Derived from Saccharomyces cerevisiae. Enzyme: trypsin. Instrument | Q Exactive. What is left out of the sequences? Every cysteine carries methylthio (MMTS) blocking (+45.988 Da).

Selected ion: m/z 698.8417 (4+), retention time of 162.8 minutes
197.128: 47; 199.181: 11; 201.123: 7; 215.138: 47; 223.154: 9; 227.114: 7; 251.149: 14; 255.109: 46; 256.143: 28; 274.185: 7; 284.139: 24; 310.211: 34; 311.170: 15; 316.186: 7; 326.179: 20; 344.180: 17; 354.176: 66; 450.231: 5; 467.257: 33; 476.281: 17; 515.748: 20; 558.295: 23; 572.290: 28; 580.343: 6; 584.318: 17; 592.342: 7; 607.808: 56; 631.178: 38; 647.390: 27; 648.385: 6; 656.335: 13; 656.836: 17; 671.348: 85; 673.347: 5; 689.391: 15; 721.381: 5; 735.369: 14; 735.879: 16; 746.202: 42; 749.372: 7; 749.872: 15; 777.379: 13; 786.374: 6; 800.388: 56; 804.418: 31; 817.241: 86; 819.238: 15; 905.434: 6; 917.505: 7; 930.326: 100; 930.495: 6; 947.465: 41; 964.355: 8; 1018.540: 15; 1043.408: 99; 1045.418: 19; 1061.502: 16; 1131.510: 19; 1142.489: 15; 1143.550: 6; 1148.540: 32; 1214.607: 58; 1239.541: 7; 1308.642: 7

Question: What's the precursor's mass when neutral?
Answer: (m/z − 1.00728) × 4 = 2791.338 Da.

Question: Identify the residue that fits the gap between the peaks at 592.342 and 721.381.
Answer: The observed gap, 129.039, agrees with the residue mass of glutamate (E), 129.043.

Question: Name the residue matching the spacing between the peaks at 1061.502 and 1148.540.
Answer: Delta = 87.038; match: serine (S) (residue mass 87.032).

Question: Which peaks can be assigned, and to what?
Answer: 274.185 = y2 +VR; 584.318 = y4 +FY; 671.348 = y5 +S; 800.388 = y6 +E; 947.465 = y7 +F; 1061.502 = y8 +N; 1148.540 = y9 +S; 251.149 = b2 +HL; 592.342 = b5 +DLL; 721.381 = b6 +E; 515.748 = b9(2+) +HDG; 572.290 = b10(2+) +L; 1214.607 = b11 +A; 607.808 = b11(2+); 656.335 = b12(2+) +P; 749.372 = b13(2+) +W; 1131.510 = y9-17; 223.154 = a2; 656.836 = b12(2+) 13C

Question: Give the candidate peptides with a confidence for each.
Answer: HLDLLEHDGLAPWFSNFESFYVR (0.99)

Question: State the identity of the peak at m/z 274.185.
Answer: The ion y2 accounts for m/z 274.185: the last 2 residues (VR), charge 1+.

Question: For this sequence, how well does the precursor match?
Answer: m/z (calc) = 698.8421; error = -0.6 ppm.

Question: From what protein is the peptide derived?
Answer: Serine palmitoyltransferase 2 (LCB2, P40970), residues 90 to 112.

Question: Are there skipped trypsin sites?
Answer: No site was missed.